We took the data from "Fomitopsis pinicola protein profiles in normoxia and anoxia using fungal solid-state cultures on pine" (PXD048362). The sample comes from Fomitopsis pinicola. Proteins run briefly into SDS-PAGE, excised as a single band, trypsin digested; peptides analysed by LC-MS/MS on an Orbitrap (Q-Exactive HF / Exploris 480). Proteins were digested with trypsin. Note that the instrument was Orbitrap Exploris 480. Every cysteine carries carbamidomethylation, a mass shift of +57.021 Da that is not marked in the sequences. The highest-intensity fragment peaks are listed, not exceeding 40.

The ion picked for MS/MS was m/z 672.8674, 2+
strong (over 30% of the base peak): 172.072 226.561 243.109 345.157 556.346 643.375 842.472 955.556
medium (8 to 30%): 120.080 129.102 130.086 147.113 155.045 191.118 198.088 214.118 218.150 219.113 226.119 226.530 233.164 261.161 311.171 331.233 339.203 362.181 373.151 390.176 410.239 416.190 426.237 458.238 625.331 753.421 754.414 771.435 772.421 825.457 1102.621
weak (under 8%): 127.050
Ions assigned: y1 at 147.113, y2 at 218.150, y3 at 331.233, y5 at 556.346, y6 at 643.375, y7 at 771.435, y8 at 842.472, y9 at 955.556, y10 at 1102.621, b2 at 172.072, b3 at 243.109, b4 at 390.176, y1-H2O at 129.102, y1-NH3 at 130.086, y7-H2O at 753.421, y7-NH3 at 754.414, b2-NH3 at 155.045, b4-NH3 at 373.151, a4 at 362.181, internal AF-CO at 191.118, internal AF at 219.113, internal PQ at 226.119, internal FL-CO at 233.164, internal FL at 261.161, internal PQL at 339.203, internal PQLA at 410.239, internal SPQL at 426.237, F immonium at 120.080
Best candidate: GNAFLAQSPQLAK
Probability: 0.99
Alternative assignments: none
Modified residues: none; Elemental formula: C60H97N17O18; Calculated mass: 1343.7197 Da; Matched intensity: 76%; Backbone bonds with an ion: 10 of 12; Protein match: Aspartate--tRNA ligase, cytoplasmic (FOMPIDRAFT_1014148, S8EJ70); Protein positions: 287-299; Observed mass: 1343.720 Da; Order taken from the database: G1-N2, P9-Q10